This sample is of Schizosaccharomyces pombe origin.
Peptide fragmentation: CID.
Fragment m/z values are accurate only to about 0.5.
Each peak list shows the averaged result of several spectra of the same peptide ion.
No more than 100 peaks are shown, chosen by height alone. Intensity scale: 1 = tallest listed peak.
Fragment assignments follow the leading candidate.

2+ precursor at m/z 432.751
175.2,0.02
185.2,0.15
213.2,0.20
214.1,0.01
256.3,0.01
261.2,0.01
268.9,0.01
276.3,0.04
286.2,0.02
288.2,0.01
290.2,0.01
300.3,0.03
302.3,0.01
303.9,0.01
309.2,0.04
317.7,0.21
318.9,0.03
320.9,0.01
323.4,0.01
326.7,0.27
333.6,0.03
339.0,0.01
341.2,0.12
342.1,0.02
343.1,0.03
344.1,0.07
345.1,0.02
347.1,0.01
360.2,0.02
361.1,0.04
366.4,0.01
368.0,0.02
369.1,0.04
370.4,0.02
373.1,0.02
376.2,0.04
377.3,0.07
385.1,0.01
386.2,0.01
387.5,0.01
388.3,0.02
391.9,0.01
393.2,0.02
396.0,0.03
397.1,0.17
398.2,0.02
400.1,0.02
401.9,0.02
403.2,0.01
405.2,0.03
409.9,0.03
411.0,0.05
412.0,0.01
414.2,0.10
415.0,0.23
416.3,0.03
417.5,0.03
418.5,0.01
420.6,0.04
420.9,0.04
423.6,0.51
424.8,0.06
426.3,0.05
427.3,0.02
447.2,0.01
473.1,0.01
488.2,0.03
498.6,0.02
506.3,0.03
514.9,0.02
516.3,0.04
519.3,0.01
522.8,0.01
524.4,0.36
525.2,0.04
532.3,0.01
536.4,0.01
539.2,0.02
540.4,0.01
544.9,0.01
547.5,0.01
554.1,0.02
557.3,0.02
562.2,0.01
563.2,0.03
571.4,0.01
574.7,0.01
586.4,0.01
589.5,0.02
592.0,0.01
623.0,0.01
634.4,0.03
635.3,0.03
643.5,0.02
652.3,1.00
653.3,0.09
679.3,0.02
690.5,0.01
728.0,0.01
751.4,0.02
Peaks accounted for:
* 175.2 = y1
* 185.2 = a2
* 213.2 = b2
* 276.3 = y2
* 317.7 = y5-H2O++
* 326.7 = y5++
* 341.2 = b3
* 377.3 = y3
* 423.6 = parent-H2O++
* 488.2 = b4
* 506.3 = y4-H2O
* 524.4 = y4
* 589.5 = b5
* 634.4 = y5-H2O
* 652.3 = y5
* 653.3 = y5 iso1
First choice: LVQFTTR
How sure: 0.99
Competing matches: n/a
Modified residues: none; Molecular formula: C39H65N11O11; Source protein: Uncharacterized membrane protein C30D10.09c (SPBC30D10.09c, O14355); Location: 175-181; Organism: Schizosaccharomyces pombe; Order not fixed by the main ion series: L1-V2